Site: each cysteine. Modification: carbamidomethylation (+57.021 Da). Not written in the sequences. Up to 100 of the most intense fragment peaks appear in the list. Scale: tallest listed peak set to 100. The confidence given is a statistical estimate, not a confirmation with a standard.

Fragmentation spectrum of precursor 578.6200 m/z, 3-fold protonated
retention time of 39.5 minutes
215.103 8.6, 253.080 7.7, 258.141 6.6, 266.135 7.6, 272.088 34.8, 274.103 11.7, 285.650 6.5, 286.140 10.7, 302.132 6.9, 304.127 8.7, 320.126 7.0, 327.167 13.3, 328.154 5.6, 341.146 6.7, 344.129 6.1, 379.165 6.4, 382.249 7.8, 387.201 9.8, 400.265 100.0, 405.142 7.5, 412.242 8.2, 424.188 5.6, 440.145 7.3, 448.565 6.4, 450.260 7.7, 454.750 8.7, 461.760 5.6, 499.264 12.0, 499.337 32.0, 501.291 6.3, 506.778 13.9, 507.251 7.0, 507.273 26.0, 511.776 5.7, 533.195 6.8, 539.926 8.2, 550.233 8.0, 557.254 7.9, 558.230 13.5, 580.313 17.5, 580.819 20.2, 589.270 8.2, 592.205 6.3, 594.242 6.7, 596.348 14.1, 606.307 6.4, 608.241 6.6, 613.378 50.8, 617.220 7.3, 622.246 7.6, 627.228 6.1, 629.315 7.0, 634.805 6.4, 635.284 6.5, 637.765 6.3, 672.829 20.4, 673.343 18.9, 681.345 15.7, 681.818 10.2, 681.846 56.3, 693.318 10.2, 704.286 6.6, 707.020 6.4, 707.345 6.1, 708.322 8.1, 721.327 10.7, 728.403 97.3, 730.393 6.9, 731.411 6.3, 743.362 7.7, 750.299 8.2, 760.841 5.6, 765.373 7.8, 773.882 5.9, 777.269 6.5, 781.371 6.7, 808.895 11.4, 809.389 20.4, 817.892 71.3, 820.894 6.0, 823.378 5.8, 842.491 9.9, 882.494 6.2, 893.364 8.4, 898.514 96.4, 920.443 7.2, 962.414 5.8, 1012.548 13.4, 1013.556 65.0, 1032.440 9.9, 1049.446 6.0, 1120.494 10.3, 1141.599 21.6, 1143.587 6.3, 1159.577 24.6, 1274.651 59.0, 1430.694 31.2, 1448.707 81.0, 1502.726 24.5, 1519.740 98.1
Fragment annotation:
* 400.265 = y3 +PKR
* 499.337 = y4 +V
* 613.378 = y5 +N
* 728.403 = y6 +D
* 898.514 = y8 +GI
* 1012.548 = y9 +N
* 506.778 = y9^2
* 580.313 = y10^2 +F
* 1274.651 = y11 +D
* 681.345 = y12^2 +S
* 1448.707 = y13 +S
* 1519.740 = y14 +A
* 507.251 = y14^3
* 817.892 = y15^2 +D
* 215.103 = b2 +VD
* 286.140 = b3 +A
* 893.364 = b9
* 596.348 = y5-NH3
* 412.242 = y7-H2O^2
* 1141.599 = y10-H2O
* 629.315 = y11-NH3^2
* 672.829 = y12-NH3^2
* 1430.694 = y13-H2O
* 1502.726 = y14-NH3
* 808.895 = y15-H2O^2
* 809.389 = y15-NH3^2
* 704.286 = b7-H2O
* 258.141 = a3
* 274.103 = int. DAS
* 580.819 = y10^2 isotope
Match: VDASSDFNGIDNVPKR
Certainty: high, 99%
Mods: none; Chemical formula: C73H116N22O27; Error: +0.1 ppm; Bonds covered: 13 of 15; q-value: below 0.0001; Observed mass: 1732.838 Da

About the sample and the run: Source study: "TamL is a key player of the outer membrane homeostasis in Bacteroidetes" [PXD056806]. Sample species: Flavobacterium johnsoniae. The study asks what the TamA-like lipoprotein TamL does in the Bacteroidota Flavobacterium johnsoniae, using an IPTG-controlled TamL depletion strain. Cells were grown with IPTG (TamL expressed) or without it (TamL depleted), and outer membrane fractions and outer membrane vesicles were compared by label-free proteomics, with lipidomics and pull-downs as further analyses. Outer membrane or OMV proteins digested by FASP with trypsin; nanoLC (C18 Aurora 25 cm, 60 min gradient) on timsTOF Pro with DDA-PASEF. Sample conditions: medium: CYE medium. Peptides were generated by digestion with trypsin. Acquisition was done on timsTOF Pro.